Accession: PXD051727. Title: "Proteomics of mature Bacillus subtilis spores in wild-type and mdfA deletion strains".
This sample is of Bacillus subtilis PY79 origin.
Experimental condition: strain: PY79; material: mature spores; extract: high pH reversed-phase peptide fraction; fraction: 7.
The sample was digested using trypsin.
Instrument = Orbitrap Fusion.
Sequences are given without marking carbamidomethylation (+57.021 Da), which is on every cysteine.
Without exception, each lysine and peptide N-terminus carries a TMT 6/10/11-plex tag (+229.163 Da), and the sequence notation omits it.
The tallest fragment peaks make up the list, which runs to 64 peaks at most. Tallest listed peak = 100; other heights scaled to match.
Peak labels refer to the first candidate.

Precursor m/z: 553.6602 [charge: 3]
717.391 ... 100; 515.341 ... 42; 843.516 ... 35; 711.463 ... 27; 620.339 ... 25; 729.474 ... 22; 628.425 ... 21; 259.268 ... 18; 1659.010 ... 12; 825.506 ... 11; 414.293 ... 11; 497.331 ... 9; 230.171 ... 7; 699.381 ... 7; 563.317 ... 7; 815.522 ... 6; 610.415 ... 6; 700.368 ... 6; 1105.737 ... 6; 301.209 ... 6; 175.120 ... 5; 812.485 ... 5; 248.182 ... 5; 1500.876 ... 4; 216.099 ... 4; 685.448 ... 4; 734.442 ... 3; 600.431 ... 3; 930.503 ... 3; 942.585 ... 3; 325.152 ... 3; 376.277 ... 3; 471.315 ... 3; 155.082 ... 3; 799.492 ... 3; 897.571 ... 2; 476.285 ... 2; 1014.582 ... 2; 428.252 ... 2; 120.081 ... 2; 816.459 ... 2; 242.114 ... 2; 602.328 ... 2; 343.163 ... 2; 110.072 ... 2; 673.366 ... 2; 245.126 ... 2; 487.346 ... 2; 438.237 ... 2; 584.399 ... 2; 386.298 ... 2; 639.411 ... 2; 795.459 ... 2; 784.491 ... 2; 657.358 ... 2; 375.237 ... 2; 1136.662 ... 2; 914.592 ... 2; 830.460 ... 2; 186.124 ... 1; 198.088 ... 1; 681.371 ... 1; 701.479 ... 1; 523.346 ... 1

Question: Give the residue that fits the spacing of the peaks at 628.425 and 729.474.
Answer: With a residue mass of 101.048, threonine (T) matches the gap of 101.049.

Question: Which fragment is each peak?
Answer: 175.12 [y1+], 375.24 [y3+], 476.29 [y4+], 563.32 [y5+], 620.34 [y6+], 717.39 [y7+], 816.46 [y8+], 930.50 [y9+], 301.21 [b1+], 414.29 [b2+], 515.34 [b3+], 628.43 [b4+], 729.47 [b5+], 843.52 [b6+], 942.59 [b7+], 245.13 [y2-NH3+], 602.33 [y6-H2O+], 699.38 [y7-H2O+], 700.37 [y7-NH3+], 497.33 [b3-H2O+], 610.42 [b4-H2O+], 711.46 [b5-H2O+], 825.51 [b6-H2O+], 386.30 [a2+], 487.35 [a3+], 600.43 [a4+], 701.48 [a5+], 815.52 [a6+], 914.59 [a7+], 155.08 [int. PG], 198.09 [int. TN-H2O], 216.10 [int. TN], 242.11 [int. PGS], 343.16 [int. PGST], 428.25 [int. ITNV], 230.17 [intact tag]

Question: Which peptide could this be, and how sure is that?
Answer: ALTITNVPGSTLSR
Estimated probability: 0.99
Alternatives: none close

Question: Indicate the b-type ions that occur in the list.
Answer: b1, b2, b3, b4, b5, b6 and b7.